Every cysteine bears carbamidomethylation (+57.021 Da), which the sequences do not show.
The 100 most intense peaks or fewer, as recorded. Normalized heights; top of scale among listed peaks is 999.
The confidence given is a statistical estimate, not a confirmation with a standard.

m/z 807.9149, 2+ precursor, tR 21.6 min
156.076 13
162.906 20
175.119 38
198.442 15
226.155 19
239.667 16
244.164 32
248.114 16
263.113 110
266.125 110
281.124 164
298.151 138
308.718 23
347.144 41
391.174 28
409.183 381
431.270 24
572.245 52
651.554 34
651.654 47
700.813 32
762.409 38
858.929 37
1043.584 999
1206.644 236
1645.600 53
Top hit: [+42.0106]-THQYPALTTEQKR
How sure: 0.99
Chemical formula: C70H111N21O23 | Mass error: -0.6 ppm | Intensity explained: 80% | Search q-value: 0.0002
Matched peaks:
m/z 175.12: y1
m/z 263.11: b2-H2O
m/z 266.13: internal HQ
m/z 281.12: b2
m/z 391.17: b3-H2O
m/z 409.18: b3
m/z 431.27: y3
m/z 572.25: b4
m/z 762.41: y6
m/z 1043.58: y9
m/z 1206.64: y10

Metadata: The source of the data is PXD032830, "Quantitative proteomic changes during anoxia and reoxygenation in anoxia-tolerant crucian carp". The sample: organism: Carassius carassius. Proteins were subjected to digestion with trypsin. Acquisition instrument: Q Exactive.